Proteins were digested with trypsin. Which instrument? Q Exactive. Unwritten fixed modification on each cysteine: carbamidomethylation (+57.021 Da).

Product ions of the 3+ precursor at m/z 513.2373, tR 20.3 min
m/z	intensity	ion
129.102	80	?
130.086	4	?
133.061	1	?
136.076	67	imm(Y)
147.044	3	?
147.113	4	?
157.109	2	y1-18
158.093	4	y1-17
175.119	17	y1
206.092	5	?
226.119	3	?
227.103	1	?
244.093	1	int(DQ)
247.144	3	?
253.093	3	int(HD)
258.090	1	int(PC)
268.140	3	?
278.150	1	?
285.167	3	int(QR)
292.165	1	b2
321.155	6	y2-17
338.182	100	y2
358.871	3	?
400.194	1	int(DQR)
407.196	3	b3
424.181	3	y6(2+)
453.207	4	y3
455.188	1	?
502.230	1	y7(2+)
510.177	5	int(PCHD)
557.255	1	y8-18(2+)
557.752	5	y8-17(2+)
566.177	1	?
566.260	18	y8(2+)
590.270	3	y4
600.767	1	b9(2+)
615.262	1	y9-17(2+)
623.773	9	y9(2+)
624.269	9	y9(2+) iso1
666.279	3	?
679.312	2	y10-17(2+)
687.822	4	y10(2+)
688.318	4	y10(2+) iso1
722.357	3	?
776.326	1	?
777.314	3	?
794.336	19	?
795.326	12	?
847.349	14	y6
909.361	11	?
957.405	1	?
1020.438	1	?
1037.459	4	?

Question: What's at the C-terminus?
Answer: Arginine, symbol R.

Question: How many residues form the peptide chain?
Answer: Peptide length = 11 residues.

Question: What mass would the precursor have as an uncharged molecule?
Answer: Using (m/z − 1.00728) × 3, the mass is 1536.690 Da.

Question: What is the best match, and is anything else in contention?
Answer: {"YKDQRPCHDYR": "secure"}

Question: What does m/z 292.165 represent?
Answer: What appears at m/z 292.165 is b2, namely the first 2 residues (YK), charge 1+.

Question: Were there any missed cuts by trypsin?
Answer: 1 altogether: after K2.

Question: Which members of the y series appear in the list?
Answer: y1, y2, y3, y4, y6, y7, y8, y9 and y10.

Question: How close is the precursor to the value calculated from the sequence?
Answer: The error is +0.6 ppm, given a calculated m/z of 513.2370.